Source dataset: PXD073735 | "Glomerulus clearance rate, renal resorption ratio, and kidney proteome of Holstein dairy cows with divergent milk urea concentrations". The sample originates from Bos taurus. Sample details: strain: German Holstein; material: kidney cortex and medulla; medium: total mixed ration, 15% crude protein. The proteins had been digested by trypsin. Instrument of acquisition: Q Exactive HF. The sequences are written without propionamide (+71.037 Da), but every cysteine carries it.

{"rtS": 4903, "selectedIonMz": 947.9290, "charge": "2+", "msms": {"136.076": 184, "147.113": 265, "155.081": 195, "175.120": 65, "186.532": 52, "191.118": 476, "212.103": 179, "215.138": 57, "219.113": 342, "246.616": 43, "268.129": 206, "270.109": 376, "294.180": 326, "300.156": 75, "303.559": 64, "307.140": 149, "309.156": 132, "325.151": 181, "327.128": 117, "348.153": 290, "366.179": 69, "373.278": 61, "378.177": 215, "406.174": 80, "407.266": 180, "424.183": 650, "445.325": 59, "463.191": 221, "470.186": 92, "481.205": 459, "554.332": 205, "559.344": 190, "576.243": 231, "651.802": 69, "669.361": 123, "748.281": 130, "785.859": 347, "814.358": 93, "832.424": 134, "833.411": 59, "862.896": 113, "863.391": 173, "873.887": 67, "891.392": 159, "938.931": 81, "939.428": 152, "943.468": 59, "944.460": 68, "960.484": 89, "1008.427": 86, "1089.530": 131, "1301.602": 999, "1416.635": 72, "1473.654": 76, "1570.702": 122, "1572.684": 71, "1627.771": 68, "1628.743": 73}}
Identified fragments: {"y1": 147.113, "y2": 294.180, "y3": 407.266, "y4": 554.332, "y5": 669.361, "y6": 832.424, "y7": 960.484, "y8": 1089.530, "y10": 1301.602, "y11": 1416.635, "y12": 1473.654, "y13": 1570.702, "y13(2+)": 785.859, "y14(2+)": 814.358, "y15(2+)": 862.896, "y16(2+)": 891.392, "b3": 268.129, "b4": 325.151, "y7-17": 943.468, "b4-18": 307.140, "b7-18": 576.243, "parent-18(2+)": 938.931, "parent-17(2+)": 939.428, "internal GP": 155.081, "internal GPG": 212.103, "internal PGD": 270.109, "internal GPGP": 309.156, "internal GPGD": 327.128, "internal PGPGD": 424.183, "internal PDEQ": 470.186, "internal PDEQYD": 748.281, "imm Y": 136.076, "y15(2+) isotope": 863.391}
ID: (ac)-AGPGPGDPDEQYDFLFK
How sure: firm, 99%
Precursor error: +0.7 ppm
Matched intensity: 67%
Bond coverage: 15 of 16
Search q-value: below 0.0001
Source protein: RAB43, member RAS onco family (RAB43, A0A3Q1M591)
Species: Bos taurus